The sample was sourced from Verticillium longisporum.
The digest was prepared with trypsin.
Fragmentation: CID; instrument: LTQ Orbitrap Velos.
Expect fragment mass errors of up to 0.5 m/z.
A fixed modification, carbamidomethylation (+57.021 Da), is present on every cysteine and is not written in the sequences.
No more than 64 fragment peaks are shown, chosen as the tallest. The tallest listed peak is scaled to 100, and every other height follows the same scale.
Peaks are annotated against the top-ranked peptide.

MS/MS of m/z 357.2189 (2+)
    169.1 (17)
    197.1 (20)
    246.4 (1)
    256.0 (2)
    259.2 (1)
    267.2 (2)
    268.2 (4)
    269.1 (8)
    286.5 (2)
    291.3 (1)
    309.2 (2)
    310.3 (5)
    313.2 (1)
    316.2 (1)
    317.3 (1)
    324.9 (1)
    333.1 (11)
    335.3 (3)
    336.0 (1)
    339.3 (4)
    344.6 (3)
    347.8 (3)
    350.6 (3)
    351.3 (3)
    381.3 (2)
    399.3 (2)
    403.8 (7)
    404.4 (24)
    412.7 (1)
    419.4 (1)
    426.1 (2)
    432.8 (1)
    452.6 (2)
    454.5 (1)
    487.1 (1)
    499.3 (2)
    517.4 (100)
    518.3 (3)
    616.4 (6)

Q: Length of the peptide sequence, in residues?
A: It contains 7 residues.

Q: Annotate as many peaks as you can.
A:
ion	m/z
y3	333.1
y4	404.4
y5	517.4
y6	616.4
b2	197.1
b3	310.3
b4	381.3
y5-H2O	499.3
a2	169.1
y5 isotope	518.3

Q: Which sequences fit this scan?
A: PVLASAR
Match confidence: confident
Also possible: none found

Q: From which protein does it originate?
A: Uricase (BN1723_002755, A0A0G4LHW5), residues 2 to 8; it is shared, with other genes numbering 3.